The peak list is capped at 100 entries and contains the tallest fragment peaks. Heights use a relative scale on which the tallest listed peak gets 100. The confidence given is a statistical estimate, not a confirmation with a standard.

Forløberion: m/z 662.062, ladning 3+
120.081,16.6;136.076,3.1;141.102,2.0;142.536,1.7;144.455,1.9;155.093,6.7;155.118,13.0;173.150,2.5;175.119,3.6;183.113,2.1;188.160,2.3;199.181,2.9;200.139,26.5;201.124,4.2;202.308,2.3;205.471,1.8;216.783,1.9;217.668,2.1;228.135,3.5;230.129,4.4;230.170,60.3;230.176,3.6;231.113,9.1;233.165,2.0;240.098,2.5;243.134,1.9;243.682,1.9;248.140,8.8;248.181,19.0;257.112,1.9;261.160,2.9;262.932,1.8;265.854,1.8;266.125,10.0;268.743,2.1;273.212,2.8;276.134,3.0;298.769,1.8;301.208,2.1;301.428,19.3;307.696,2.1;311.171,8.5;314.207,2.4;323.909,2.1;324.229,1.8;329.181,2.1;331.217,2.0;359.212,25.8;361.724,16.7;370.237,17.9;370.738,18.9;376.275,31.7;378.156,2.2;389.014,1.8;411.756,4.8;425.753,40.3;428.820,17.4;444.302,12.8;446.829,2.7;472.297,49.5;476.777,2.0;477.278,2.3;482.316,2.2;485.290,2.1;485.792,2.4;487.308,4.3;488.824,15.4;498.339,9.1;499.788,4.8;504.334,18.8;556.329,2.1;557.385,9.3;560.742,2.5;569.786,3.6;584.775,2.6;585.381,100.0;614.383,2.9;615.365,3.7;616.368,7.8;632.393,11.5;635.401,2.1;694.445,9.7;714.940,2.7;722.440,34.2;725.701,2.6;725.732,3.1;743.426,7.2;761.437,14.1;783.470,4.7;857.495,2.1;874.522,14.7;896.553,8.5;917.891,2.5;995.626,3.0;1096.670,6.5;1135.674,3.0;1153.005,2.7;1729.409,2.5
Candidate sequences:
  (+229.16)-EIIHQFILEQQK(+229.16)	near certain, 99%
Modified residues: a TMT 6/10/11-plex tag on the N-terminus and a TMT 6/10/11-plex tag on K12 | Elemental formula: C86[13C]8H152N20[15N]2O24 | Matched intensity: 60% | Bond coverage: 10 of 11 | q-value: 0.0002 | Protein: Serine/threonine-protein kinase NLK (Nlk, O54949) | Observed mass: 1983.164 Da
Fragment annotation: 120.081: imm. F; 230.170: cleaved tag; 233.165: internal FI-CO; 243.134: internal LE; 248.140: internal QF-CO; 261.160: internal FI; 266.125: internal HQ; 276.134: internal QF; 331.217: a1; 359.212: b1; 361.724: b4^2; 376.275: y1; 425.753: b5^2; 444.302: a2; 472.297: b2; 485.792: y6-NH3^2; 487.308: y2-NH3; 504.334: y2; 557.385: a3; 585.381: b3; 614.383: y3-H2O; 615.365: y3-NH3; 632.393: y3; 694.445: a4; 722.440: b4; 743.426: y4-H2O; 761.437: y4; 857.495: y5-NH3; 874.522: y5

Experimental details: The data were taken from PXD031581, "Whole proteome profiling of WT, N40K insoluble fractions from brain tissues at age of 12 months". The sample comes from Mus musculus. Hippocampus extracted with RIPA; insoluble pellet in 8 M urea/2% SDS, in-gel digestion, TMT labeling, basic pH RP-HPLC into 80 fractions, 2.5 h C18 nanoLC gradient, Q Exactive HF data-dependent MS/MS. Conditions of this sample: run type: fraction series; material: hippocampus; time: 12 months of age; extract: RIPA-insoluble fraction (8 M urea, 2% SDS); tmt mix: wild type and N40K transgenic; fraction: 25. The digestion used trypsin. These are HCD spectra acquired on Q Exactive HF.